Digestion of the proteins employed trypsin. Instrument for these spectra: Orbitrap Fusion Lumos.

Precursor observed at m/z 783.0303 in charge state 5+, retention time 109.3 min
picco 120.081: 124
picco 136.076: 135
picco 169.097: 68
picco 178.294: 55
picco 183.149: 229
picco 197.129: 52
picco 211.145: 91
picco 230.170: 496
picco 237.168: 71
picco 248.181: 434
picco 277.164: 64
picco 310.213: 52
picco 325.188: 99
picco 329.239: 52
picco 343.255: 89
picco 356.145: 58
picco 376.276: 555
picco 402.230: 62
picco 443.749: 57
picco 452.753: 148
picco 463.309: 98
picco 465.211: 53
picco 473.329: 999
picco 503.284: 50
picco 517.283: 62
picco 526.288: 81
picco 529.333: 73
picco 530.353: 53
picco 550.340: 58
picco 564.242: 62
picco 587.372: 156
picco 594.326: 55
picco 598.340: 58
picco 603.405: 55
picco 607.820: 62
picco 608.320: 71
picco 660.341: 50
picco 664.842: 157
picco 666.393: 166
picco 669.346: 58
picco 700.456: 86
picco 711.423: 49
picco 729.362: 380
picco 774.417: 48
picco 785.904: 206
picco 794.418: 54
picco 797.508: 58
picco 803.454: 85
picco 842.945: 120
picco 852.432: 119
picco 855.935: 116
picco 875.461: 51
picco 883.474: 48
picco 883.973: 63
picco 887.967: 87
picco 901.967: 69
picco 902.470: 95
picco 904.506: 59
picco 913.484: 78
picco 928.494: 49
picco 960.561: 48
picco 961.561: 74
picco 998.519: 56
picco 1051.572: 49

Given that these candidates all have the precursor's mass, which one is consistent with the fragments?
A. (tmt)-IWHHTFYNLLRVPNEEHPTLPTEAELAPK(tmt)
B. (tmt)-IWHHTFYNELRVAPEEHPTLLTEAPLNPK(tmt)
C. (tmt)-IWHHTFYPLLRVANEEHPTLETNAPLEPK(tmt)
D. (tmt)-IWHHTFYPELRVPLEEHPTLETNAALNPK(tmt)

B fits best. Counting the matched b and y ions gives 14 for A, 20 for B, 14 for C and 15 for D.

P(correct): 0.99
Peak annotations:
y(1)	376.276
y(2)	473.329
y(2)(2+)	237.168
y(3)	587.372
y(4)	700.456
y(5)	797.508
b(1)	343.255
b(2)	529.333
b(3)	666.393
b(4)	803.454
b(4)(2+)	402.230
b(5)	904.506
b(5)(2+)	452.753
b(6)	1051.572
b(6)(2+)	526.288
b(7)(2+)	607.820
b(8)(2+)	664.842
b(9)(2+)	729.362
b(10)(2+)	785.904
b(12)(2+)	913.484
b(5)-H2O(2+)	443.749
b(6)-H2O(2+)	517.283
int. AP	169.097
int. PL-CO	183.149
int. PL	211.145
int. PLN	325.188
int. PEE	356.145
int. EHPT	465.211
F immonium	120.081
Y immonium	136.076
cleaved tag	230.170
b(7)(2+) isotope	608.320